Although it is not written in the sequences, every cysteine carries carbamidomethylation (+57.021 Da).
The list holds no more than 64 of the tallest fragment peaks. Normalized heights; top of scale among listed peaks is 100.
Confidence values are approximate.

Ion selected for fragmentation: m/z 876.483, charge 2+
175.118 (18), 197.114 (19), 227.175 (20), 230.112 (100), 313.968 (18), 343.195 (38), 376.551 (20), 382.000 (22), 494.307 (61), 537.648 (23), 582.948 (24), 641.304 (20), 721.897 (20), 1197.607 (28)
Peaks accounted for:
ion	m/z
b2	230.112
y4	494.307
b3	343.195
y10	1197.607
int LI	227.175
Sequence: TQLIVEAFNELPHLK 0.90
Elemental formula: C81H130N20O23 | Backbone bonds with an ion: 4 of 14 | Neutral mass: 1750.951 Da

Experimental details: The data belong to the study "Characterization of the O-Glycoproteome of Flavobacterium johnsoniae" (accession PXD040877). Sample: Flavobacterium johnsoniae UW101. Sample conditions: strain: UW101; material: soluble fraction; extract: SDS-PAGE gel bands, trypsin digest. Digestion was done with trypsin. MS/MS acquired on Orbitrap Fusion Lumos.